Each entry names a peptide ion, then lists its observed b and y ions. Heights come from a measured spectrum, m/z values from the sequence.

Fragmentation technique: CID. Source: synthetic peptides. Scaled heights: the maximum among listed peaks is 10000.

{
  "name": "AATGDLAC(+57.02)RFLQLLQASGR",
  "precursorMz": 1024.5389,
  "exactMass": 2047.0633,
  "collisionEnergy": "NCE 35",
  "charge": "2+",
  "ms2": [[301.15, 45, "b4"], [319.17, 43, "y3"], [390.21, 270, "y4"], [416.18, 77, "b5"], [458.72, 229, "b9^2+"], [493.29, 79, "y9^2+"], [518.27, 551, "y5"], [529.26, 287, "b6"], [532.25, 207, "b10^2+"], [600.30, 159, "b7"], [631.35, 858, "y6"], [644.88, 406, "y11^2+"], [652.82, 288, "b12^2+"], [709.37, 272, "b13^2+"], [744.44, 663, "y7"], [760.33, 402, "b8"], [760.41, 402, "y13^2+"], [765.91, 204, "b14^2+"], [816.95, 10000, "y14^2+"], [829.94, 264, "b15^2+"], [865.46, 574, "b16^2+"], [872.49, 1180, "y8"], [874.47, 592, "y15^2+"], [902.98, 637, "y16^2+"], [916.43, 822, "b9"], [937.48, 537, "b18^2+"], [953.50, 896, "y17^2+"], [985.58, 1378, "y9"], [989.02, 1669, "y18^2+"], [1063.50, 611, "b10"], [1132.65, 1497, "y10"], [1176.58, 723, "b11"], [1288.75, 241, "y11"], [1304.64, 879, "b12"], [1417.73, 598, "b13"], [1448.78, 276, "y12"], [1519.82, 70, "y13"], [1530.81, 701, "b14"], [1632.90, 32, "y14"], [1658.87, 646, "b15"], [1729.91, 178, "b16"], [1747.93, 6, "y15"], [1804.95, 285, "y16"], [1816.94, 82, "b17"], [1873.96, 698, "b18"]]
}

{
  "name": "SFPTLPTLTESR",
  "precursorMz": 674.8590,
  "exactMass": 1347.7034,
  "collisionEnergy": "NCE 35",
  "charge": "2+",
  "ms2": [[235.11, 75, "b2"], [262.15, 68, "y2"], [332.16, 21, "b3"], [353.69, 1, "y6^2+"], [391.19, 40, "y3"], [402.22, 12, "y7^2+"], [433.21, 42, "b4"], [458.76, 80, "y8^2+"], [492.24, 115, "y4"], [509.28, 6, "y9^2+"], [546.29, 858, "b5"], [557.81, 10000, "y10^2+"], [605.33, 24, "y5"], [631.34, 56, "y11^2+"], [643.34, 23, "b6"], [706.37, 45, "y6"], [744.39, 6, "b7"], [803.43, 3123, "y7"], [857.48, 50, "b8"], [916.51, 242, "y8"], [958.52, 18, "b9"], [1017.56, 136, "y9"], [1087.57, 20, "b10"], [1114.61, 443, "y10"], [1174.60, 5, "b11"]]
}

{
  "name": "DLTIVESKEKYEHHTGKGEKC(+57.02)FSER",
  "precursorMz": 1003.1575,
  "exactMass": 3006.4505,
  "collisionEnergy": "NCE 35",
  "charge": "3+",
  "ms2": [[304.16, 60, "y2"], [330.17, 413, "b3"], [443.25, 809, "b4"], [478.22, 165, "y7^2+"], [506.73, 238, "y8^2+"], [538.26, 841, "y4"], [542.32, 895, "b5"], [572.32, 116, "b10^2+"], [599.29, 503, "y10^2+"], [649.81, 1082, "y11^2+"], [653.85, 80, "b11^2+"], [671.36, 289, "b6"], [698.29, 2069, "y5"], [718.34, 3188, "y12^2+"], [718.37, 3188, "b12^2+"], [786.87, 6235, "y13^2+"], [786.90, 6235, "b13^2+"], [826.39, 3503, "y6"], [851.39, 1587, "y14^2+"], [855.43, 5430, "b14^2+"], [886.49, 356, "b8"], [905.95, 1665, "b15^2+"], [932.92, 4111, "y15^2+"], [934.46, 620, "b16^2+"], [955.43, 2559, "y7"], [1012.45, 4751, "y8"], [1015.53, 1921, "b9"], [1061.49, 5781, "y17^2+"], [1091.54, 1661, "b19^2+"], [1125.54, 4126, "y18^2+"], [1140.55, 1192, "y9"], [1143.63, 1438, "b10"], [1169.06, 10000, "y19^2+"], [1197.57, 5312, "y10"], [1233.58, 9106, "y20^2+"], [1235.61, 91, "b21^2+"], [1283.11, 5815, "y21^2+"], [1298.62, 5547, "y11"], [1306.69, 764, "b11"], [1309.14, 445, "b22^2+"], [1339.65, 3948, "y22^2+"], [1390.18, 2620, "y23^2+"], [1435.67, 4846, "y12"], [1435.73, 4846, "b12"], [1572.73, 3176, "y13"], [1572.79, 3176, "b13"], [1701.78, 326, "y14"], [1709.85, 359, "b14"]]
}

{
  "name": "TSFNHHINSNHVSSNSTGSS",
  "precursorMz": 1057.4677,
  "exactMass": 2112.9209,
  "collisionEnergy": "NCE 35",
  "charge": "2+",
  "ms2": [[336.16, 25, "b3"], [351.15, 70, "y4"], [438.18, 135, "y5"], [450.20, 128, "b4"], [552.23, 391, "y6"], [576.76, 33, "b10^2+"], [587.26, 1129, "b5"], [639.26, 479, "y7"], [639.27, 479, "y13^2+"], [645.29, 518, "b11^2+"], [694.83, 719, "b12^2+"], [695.81, 98, "y14^2+"], [724.32, 1677, "b6"], [726.29, 1886, "y8"], [738.34, 371, "b13^2+"], [764.34, 238, "y15^2+"], [781.86, 97, "b14^2+"], [825.36, 1177, "y9"], [832.87, 793, "y16^2+"], [837.40, 3684, "b7"], [838.88, 2864, "b15^2+"], [882.40, 1068, "b16^2+"], [889.89, 784, "y17^2+"], [932.92, 1066, "b17^2+"], [951.44, 2296, "b8"], [961.43, 1454, "b18^2+"], [962.42, 2064, "y10"], [963.43, 1713, "y18^2+"], [1004.95, 3455, "b19^2+"], [1006.94, 321, "y19^2+"], [1038.48, 735, "b9"], [1076.46, 637, "y11"], [1152.52, 2161, "b10"], [1163.49, 1656, "y12"], [1277.54, 3337, "y13"], [1289.58, 3535, "b11"], [1388.65, 10000, "b12"], [1390.62, 1958, "y14"], [1475.68, 1309, "b13"], [1527.68, 3059, "y15"], [1562.71, 312, "b14"], [1664.74, 457, "y16"], [1676.75, 254, "b15"]]
}

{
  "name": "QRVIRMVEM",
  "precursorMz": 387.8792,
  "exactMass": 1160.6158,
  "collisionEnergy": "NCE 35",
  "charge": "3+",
  "ms2": [[143.09, 31, "b2^2+"], [150.06, 1857, "y1"], [249.16, 37, "b4^2+"], [279.10, 784, "y2"], [285.17, 87, "b2"], [333.16, 94, "y5^2+"], [439.24, 37, "y7^2+"], [442.27, 1599, "b7^2+"], [497.32, 1001, "b4"], [506.79, 10000, "b8^2+"], [509.21, 98, "y4"], [517.29, 95, "y8^2+"], [653.42, 17, "b5"], [665.31, 57, "y5"], [784.46, 72, "b6"], [883.53, 75, "b7"]]
}

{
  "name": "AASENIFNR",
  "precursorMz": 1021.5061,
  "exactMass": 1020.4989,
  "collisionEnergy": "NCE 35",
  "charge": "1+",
  "ms2": [[289.16, 55, "y2"], [359.16, 206, "b4"], [436.23, 576, "y3"], [473.20, 454, "b5"], [549.31, 872, "y4"], [586.28, 1022, "b6"], [663.36, 10000, "y5"], [733.35, 486, "b7"], [792.40, 316, "y6"], [847.39, 279, "b8"], [879.43, 673, "y7"], [950.47, 327, "y8"]]
}

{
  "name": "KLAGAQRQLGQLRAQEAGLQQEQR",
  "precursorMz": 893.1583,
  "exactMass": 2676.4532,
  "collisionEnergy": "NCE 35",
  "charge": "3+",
  "ms2": [[285.17, 106, "b6^2+"], [303.18, 1206, "y2"], [313.22, 59, "b3"], [344.67, 51, "y5^2+"], [363.22, 102, "b7^2+"], [370.24, 89, "b4"], [401.21, 26, "y6^2+"], [427.25, 48, "b8^2+"], [432.22, 119, "y3"], [441.28, 97, "b5"], [465.24, 107, "y8^2+"], [512.31, 97, "b10^2+"], [560.28, 424, "y4"], [569.34, 169, "b6"], [576.34, 209, "b11^2+"], [629.31, 100, "y11^2+"], [632.88, 115, "b12^2+"], [688.34, 409, "y5"], [710.93, 282, "b13^2+"], [725.44, 485, "b7"], [746.45, 859, "b14^2+"], [763.91, 275, "y13^2+"], [801.42, 303, "y6"], [810.48, 274, "b15^2+"], [827.93, 223, "y14^2+"], [853.50, 644, "b8"], [856.45, 919, "y15^2+"], [858.44, 1252, "y7"], [875.00, 4282, "b16^2+"], [910.52, 380, "b17^2+"], [912.99, 453, "y16^2+"], [929.48, 2279, "y8"], [939.03, 536, "b18^2+"], [966.58, 268, "b9"], [977.02, 960, "y17^2+"], [995.57, 1153, "b19^2+"], [1023.61, 256, "b10"], [1058.52, 881, "y9"], [1059.60, 2034, "b20^2+"], [1123.63, 1503, "b21^2+"], [1151.66, 186, "b11"], [1154.62, 125, "y20^2+"], [1186.58, 289, "y10"], [1188.15, 10000, "b22^2+"], [1218.64, 75, "y22^2+"], [1252.18, 2308, "b23^2+"], [1257.62, 1072, "y11"], [1264.75, 177, "b12"], [1413.72, 44, "y12"], [1420.85, 48, "b13"], [1491.89, 13, "b14"], [1953.03, 11, "y17"]]
}

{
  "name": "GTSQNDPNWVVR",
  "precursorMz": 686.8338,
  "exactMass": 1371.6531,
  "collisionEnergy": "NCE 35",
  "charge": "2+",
  "ms2": [[246.11, 5, "b3"], [274.19, 1921, "y2"], [373.26, 3679, "y3"], [374.17, 1000, "b4"], [385.72, 76, "y6^2+"], [443.23, 38, "y7^2+"], [488.21, 573, "b5"], [500.25, 89, "y8^2+"], [559.34, 966, "y4"], [564.28, 1109, "y9^2+"], [603.24, 2805, "b6"], [607.80, 4211, "y10^2+"], [658.32, 226, "y11^2+"], [673.38, 307, "y5"], [700.29, 57, "b7"], [770.43, 10000, "y6"], [814.33, 397, "b8"], [885.46, 3186, "y7"], [999.50, 2920, "y8"], [1000.41, 3240, "b9"], [1099.48, 1171, "b10"], [1127.56, 266, "y9"], [1198.55, 1489, "b11"], [1214.59, 133, "y10"]]
}

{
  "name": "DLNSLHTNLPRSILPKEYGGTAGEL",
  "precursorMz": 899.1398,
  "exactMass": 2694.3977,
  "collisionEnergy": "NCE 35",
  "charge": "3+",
  "ms2": [[318.17, 58, "y3"], [343.16, 230, "b3"], [389.20, 112, "y4"], [391.20, 61, "b7^2+"], [430.19, 405, "b4"], [448.22, 54, "b8^2+"], [490.25, 204, "y5"], [543.28, 412, "b5"], [547.27, 150, "y6"], [553.29, 176, "b10^2+"], [561.28, 341, "y11^2+"], [604.29, 261, "y7"], [617.82, 17, "y12^2+"], [631.34, 372, "b11^2+"], [674.36, 300, "y13^2+"], [674.85, 1021, "b12^2+"], [680.34, 1260, "b6"], [717.88, 1266, "y14^2+"], [731.39, 2893, "b13^2+"], [767.36, 941, "y8"], [781.38, 1147, "b7"], [787.94, 10000, "b14^2+"], [795.93, 259, "y15^2+"], [836.46, 672, "b15^2+"], [844.45, 2976, "y16^2+"], [901.00, 66, "y17^2+"], [958.02, 1247, "y18^2+"], [965.03, 414, "b17^2+"], [1008.51, 4878, "b9"], [1008.54, 4878, "y19^2+"], [1024.49, 158, "y10"], [1046.56, 728, "b18^2+"], [1075.07, 233, "b19^2+"], [1077.07, 8003, "y20^2+"], [1103.58, 1218, "b20^2+"], [1105.56, 257, "b10"], [1121.55, 2869, "y11"], [1133.61, 1818, "y21^2+"], [1154.11, 718, "b21^2+"], [1177.13, 1710, "y22^2+"], [1189.63, 1105, "b22^2+"], [1218.14, 691, "b23^2+"], [1234.15, 2676, "y23^2+"], [1234.63, 2676, "y12"], [1261.66, 82, "b11"], [1282.66, 898, "b24^2+"], [1290.69, 11, "y24^2+"], [1347.72, 132, "y13"], [1348.70, 79, "b12"], [1434.75, 154, "y14"], [1461.78, 185, "b13"], [1574.86, 629, "b14"], [1590.85, 7, "y15"], [1687.90, 116, "y16"], [1800.99, 26, "y17"], [1915.03, 7, "y18"]]
}

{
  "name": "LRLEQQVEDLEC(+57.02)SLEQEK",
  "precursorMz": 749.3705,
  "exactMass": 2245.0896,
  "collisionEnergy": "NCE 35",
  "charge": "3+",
  "ms2": [[267.13, 38, "y4^2+"], [270.19, 346, "b2"], [276.16, 1061, "y2"], [320.69, 74, "b5^2+"], [367.19, 81, "y6^2+"], [383.28, 415, "b3"], [404.21, 2544, "y3"], [434.26, 1440, "b7^2+"], [447.21, 1506, "y7^2+"], [498.78, 1830, "b8^2+"], [511.73, 502, "y8^2+"], [512.32, 1272, "b4"], [533.26, 8091, "y4"], [556.29, 2891, "b9^2+"], [568.27, 263, "y9^2+"], [612.83, 3320, "b10^2+"], [625.78, 645, "y10^2+"], [640.38, 721, "b5"], [646.34, 3528, "y5"], [677.35, 9785, "b11^2+"], [690.30, 699, "y11^2+"], [733.37, 4907, "y6"], [757.37, 417, "b12^2+"], [768.44, 903, "b6"], [800.89, 2847, "b13^2+"], [803.87, 346, "y13^2+"], [857.43, 6621, "b14^2+"], [867.50, 1348, "b7"], [893.40, 6377, "y7"], [921.95, 8027, "b15^2+"], [932.42, 72, "y15^2+"], [985.98, 6948, "b16^2+"], [996.55, 1302, "b8"], [1022.45, 2878, "y8"], [1050.50, 10000, "b17^2+"], [1067.01, 109, "y17^2+"], [1111.57, 1332, "b9"], [1135.53, 425, "y9"], [1224.66, 722, "b10"], [1250.56, 684, "y10"], [1353.70, 817, "b11"], [1379.60, 422, "y11"], [1478.67, 21, "y12"], [1513.73, 32, "b12"], [1713.85, 43, "b14"]]
}

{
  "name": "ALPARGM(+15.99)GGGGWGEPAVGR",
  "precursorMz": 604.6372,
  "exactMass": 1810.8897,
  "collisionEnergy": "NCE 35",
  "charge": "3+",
  "ms2": [[175.12, 21, "y1"], [185.13, 251, "b2"], [201.63, 23, "y4^2+"], [232.14, 253, "y2"], [250.15, 548, "y5^2+"], [255.16, 11, "b5^2+"], [282.18, 45, "b3"], [331.21, 126, "y3"], [343.19, 61, "y7^2+"], [353.22, 67, "b4"], [402.25, 192, "y4"], [414.21, 67, "b9^2+"], [436.22, 297, "y8^2+"], [442.72, 264, "b10^2+"], [464.74, 159, "y9^2+"], [471.23, 192, "b11^2+"], [493.25, 61, "y10^2+"], [499.30, 3064, "y5"], [509.32, 158, "b5"], [521.76, 120, "y11^2+"], [550.27, 1131, "y12^2+"], [564.27, 2970, "b12^2+"], [566.34, 446, "b6"], [592.79, 847, "b13^2+"], [623.79, 77, "y13^2+"], [628.34, 481, "y6"], [652.30, 152, "y14^2+"], [657.31, 2184, "b14^2+"], [685.36, 2293, "y7"], [705.83, 144, "b15^2+"], [713.38, 182, "b7"], [730.35, 95, "y15^2+"], [741.35, 165, "b16^2+"], [765.87, 257, "y16^2+"], [770.40, 138, "b8"], [790.89, 599, "b17^2+"], [814.39, 10000, "y17^2+"], [819.40, 116, "b18^2+"], [827.42, 162, "b9"], [871.44, 182, "y8"], [884.44, 91, "b10"], [928.46, 126, "y9"], [941.46, 202, "b11"], [985.48, 49, "y10"], [1042.51, 4, "y11"], [1099.53, 11, "y12"], [1127.54, 53, "b12"], [1184.56, 39, "b13"], [1313.61, 90, "b14"]]
}

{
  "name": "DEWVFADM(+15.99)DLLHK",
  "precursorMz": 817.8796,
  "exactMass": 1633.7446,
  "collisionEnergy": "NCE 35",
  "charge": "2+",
  "ms2": [[245.08, 257, "b2"], [284.17, 425, "y2"], [397.26, 621, "y3"], [431.16, 3618, "b3"], [444.22, 50, "y7^2+"], [479.74, 96, "y8^2+"], [510.34, 638, "y4"], [530.22, 2169, "b4"], [553.27, 555, "y9^2+"], [602.81, 793, "y10^2+"], [625.37, 388, "y5"], [677.29, 865, "b5"], [695.84, 2917, "y11^2+"], [748.33, 701, "b6"], [760.37, 834, "y12^2+"], [772.40, 1914, "y6"], [863.36, 365, "b7"], [887.43, 2490, "y7"], [958.47, 4639, "y8"], [1010.39, 159, "b8"], [1105.53, 10000, "y9"], [1125.42, 292, "b9"], [1204.60, 2169, "y10"], [1238.50, 520, "b10"], [1351.59, 558, "b11"], [1390.68, 119, "y11"], [1488.65, 1011, "b12"]]
}

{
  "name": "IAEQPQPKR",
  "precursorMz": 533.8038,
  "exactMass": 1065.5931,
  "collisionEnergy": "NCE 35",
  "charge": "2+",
  "ms2": [[175.12, 441, "y1"], [185.13, 1039, "b2"], [303.21, 24, "y2"], [313.19, 263, "y5^2+"], [314.17, 906, "b3"], [377.22, 427, "y6^2+"], [400.27, 2112, "y3"], [442.23, 4758, "b4"], [477.26, 3127, "y8^2+"], [528.33, 615, "y4"], [625.38, 10000, "y5"], [667.34, 586, "b6"], [753.44, 1483, "y6"], [764.39, 34, "b7"], [882.48, 1123, "y7"], [892.49, 277, "b8"], [953.52, 162, "y8"]]
}

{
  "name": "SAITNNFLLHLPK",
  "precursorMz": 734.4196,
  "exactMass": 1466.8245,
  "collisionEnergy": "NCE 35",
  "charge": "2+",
  "ms2": [[244.17, 4233, "y2"], [272.16, 716, "b3"], [357.25, 3315, "y3"], [373.21, 939, "b4"], [434.28, 49, "y7^2+"], [487.25, 389, "b5"], [491.30, 118, "y8^2+"], [494.31, 3640, "y4"], [548.32, 1129, "y9^2+"], [556.30, 1108, "b10^2+"], [598.84, 8442, "y10^2+"], [601.29, 681, "b6"], [607.39, 4194, "y5"], [655.39, 10000, "y11^2+"], [661.37, 583, "b12^2+"], [690.90, 1259, "y12^2+"], [720.48, 4004, "y6"], [748.36, 393, "b7"], [861.45, 679, "b8"], [867.55, 3684, "y7"], [974.53, 657, "b9"], [981.59, 3728, "y8"], [1095.63, 4373, "y9"], [1111.59, 6523, "b10"], [1196.68, 6704, "y10"], [1224.67, 9883, "b11"], [1309.76, 337, "y11"], [1321.73, 583, "b12"]]
}